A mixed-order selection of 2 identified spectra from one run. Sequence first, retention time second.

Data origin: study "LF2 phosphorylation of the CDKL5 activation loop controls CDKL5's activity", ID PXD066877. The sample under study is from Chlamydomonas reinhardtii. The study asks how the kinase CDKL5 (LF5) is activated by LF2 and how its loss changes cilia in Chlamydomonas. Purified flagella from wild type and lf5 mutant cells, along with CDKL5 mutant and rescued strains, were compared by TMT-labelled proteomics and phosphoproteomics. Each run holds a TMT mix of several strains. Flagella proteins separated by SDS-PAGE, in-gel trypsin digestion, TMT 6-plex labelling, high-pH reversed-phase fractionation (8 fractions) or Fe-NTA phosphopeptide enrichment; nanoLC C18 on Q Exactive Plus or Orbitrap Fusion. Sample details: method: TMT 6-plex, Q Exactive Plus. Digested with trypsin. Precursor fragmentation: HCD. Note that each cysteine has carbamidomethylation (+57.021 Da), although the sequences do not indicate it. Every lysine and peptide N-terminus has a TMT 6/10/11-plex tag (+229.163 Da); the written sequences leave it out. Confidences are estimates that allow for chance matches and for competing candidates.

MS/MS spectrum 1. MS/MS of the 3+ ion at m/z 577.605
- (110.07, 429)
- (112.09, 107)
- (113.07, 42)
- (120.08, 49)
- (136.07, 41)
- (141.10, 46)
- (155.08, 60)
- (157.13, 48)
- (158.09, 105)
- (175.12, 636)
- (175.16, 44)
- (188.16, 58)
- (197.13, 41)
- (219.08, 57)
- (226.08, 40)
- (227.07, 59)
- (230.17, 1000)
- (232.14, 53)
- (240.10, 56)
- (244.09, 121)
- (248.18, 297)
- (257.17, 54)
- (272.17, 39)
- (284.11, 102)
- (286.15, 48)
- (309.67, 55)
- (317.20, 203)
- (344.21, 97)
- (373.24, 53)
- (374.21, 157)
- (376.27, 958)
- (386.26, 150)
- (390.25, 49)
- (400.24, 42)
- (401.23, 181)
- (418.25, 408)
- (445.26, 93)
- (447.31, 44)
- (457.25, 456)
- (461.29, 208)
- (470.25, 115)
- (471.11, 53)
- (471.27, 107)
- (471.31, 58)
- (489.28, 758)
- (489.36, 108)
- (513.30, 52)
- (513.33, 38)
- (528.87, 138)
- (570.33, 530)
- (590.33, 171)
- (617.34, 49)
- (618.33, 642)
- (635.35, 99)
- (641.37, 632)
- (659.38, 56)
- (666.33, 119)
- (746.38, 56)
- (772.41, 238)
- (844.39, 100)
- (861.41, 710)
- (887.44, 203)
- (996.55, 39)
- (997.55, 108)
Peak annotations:
112.09,R-NH3 immonium
158.09,y(1)-NH3
175.12,y(1)
230.17,intact tag
244.09,internal QD
286.15,y(2)-NH3
317.20,b(1)
374.21,y(3)
390.25,a(2)
400.24,b(2)-H2O
418.25,b(2)
457.25,y(4)-H3PO4
461.29,a(3)
471.27,b(3)-H2O
489.28,b(3)
570.33,y(5)-H3PO4
590.33,a(4)
618.33,b(4)
641.37,y(6)-H3PO4
746.38,b(5)
772.41,y(7)-H3PO4
844.39,b(6)-NH3
861.41,b(6)
887.44,y(8)-H3PO4
Peptide: STAEQDMALT(ph)AQR (almost certain)
Elution time: 130.1 minutes

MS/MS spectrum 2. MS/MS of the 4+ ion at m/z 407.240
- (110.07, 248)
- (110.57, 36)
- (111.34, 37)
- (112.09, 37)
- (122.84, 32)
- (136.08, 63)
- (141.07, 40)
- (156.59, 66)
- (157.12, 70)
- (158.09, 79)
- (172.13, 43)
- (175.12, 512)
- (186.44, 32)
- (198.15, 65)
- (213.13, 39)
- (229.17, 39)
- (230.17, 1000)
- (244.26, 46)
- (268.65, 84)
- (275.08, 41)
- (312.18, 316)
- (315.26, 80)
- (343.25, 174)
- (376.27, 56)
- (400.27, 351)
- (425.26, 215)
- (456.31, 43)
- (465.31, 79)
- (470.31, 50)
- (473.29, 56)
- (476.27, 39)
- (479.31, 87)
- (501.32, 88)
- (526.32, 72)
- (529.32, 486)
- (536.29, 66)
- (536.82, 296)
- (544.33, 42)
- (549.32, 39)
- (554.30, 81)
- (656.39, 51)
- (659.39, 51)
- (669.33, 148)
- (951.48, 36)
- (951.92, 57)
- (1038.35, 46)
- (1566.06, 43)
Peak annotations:
110.07,H immonium
112.09,R-NH3 immonium
156.59,y(2)++
158.09,y(1)-NH3
175.12,y(1)
213.13,y(3)++
230.17,intact tag
268.65,y(4)-H2O++
312.18,y(2)
315.26,a(1)
343.25,b(1)
400.27,b(2)
425.26,y(3)
470.31,b(5)-H2O++
473.29,internal KD
479.31,b(5)++
501.32,a(3)
529.32,b(3)
536.29,y(4)-H2O
536.82,b(6)++
544.33,internal AKD
554.30,y(4)
669.33,y(5)
Peptide: IGEAKDELHR (almost certain)
Elution time: 121.9 minutes